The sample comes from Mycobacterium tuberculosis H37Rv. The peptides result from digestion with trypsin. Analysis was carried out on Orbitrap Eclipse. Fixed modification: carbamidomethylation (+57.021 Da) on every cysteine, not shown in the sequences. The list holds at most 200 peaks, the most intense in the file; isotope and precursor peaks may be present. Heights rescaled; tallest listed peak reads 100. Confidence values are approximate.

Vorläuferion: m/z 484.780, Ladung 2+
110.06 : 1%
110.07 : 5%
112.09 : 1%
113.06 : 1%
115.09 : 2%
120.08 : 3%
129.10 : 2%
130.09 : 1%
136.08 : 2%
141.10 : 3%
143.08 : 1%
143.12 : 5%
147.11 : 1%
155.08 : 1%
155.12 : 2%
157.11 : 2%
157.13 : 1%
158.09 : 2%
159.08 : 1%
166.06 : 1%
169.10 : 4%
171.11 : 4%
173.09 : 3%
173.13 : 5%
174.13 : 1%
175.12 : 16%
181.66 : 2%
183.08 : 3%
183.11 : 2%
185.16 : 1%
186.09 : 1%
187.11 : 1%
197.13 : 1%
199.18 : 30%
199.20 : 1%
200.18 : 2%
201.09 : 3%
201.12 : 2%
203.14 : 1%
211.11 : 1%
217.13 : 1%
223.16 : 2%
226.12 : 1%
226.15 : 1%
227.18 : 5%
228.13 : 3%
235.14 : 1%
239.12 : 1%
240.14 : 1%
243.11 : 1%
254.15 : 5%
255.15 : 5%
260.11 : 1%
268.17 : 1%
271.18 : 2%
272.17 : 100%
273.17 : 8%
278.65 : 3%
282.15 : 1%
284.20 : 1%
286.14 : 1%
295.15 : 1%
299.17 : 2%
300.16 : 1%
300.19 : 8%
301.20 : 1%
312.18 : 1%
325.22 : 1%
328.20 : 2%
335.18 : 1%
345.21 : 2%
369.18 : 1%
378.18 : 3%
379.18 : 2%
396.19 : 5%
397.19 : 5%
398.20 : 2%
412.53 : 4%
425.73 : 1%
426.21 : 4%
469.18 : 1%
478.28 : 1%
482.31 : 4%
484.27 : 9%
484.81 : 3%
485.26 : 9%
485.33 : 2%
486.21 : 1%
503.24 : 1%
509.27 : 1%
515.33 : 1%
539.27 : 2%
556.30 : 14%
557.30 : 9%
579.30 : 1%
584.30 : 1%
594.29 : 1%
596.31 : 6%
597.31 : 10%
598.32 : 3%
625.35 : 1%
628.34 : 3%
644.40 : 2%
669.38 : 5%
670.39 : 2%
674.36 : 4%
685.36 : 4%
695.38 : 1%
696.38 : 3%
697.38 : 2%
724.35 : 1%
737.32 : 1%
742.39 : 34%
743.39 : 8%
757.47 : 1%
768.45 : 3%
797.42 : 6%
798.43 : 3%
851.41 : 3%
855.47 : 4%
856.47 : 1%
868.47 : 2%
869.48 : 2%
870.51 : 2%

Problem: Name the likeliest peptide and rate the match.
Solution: LLGGAGIDPR [0.99]

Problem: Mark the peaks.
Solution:
112.09 → imm R-NH3
143.12 → int LG-CO
157.11 → y1-H2O
158.09 → y1-NH3
171.11 → int LG
175.12 → y1
186.09 → int GGA
199.18 → a2
200.18 → a2 13C
227.18 → b2
228.13 → int LGG
243.11 → int GGAG
255.15 → y2-NH3
272.17 → y2
273.17 → y2 13C
284.20 → b3
286.14 → int GID
299.17 → int LGGA
628.34 → y6
685.36 → y7
742.39 → y8
743.39 → y8 13C
855.47 → y9
856.47 → y9 13C
Probable co-eluting peptide: EAVLPFHR (2+, m/z 484.77): b2 201.09, b3 300.16, y2 312.18, y4 556.30, y5 669.38, y6 768.45